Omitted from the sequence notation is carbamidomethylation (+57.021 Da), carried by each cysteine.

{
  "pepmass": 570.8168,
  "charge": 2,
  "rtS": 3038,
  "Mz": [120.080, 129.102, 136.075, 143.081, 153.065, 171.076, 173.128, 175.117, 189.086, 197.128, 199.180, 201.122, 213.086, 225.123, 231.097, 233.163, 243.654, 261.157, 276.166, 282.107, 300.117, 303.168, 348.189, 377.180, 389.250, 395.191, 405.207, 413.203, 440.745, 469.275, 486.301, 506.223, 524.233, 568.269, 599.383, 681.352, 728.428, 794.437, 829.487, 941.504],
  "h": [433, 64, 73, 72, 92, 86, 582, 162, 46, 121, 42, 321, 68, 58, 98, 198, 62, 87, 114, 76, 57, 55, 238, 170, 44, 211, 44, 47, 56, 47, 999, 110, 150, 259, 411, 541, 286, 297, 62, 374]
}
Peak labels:
mz,ion
175.117,y1
197.128,a2
225.123,b2
389.250,y3
395.191,b4-H2O
413.203,b4
469.275,y4-NH3
486.301,y4
524.233,b5-H2O
599.383,y5
728.428,y6
829.487,y7
What it could be:
1) (pyro)-QLSTELPTLR, near certain
Calculated mass: 1139.6186 Da; Matched intensity: 36%; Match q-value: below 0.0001; Taxon: Caenorhabditis elegans; Precursor neutral mass: 1139.619 Da

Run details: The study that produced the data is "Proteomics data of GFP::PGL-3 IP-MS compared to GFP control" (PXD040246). The sample was sourced from Caenorhabditis elegans. Sample details: material: embryos; treatment: heat stress (26 °C); extract: GFP-Trap immunoprecipitation. Digestion: trypsin. Precursors were fragmented using HCD; instrument: Orbitrap Exploris 480.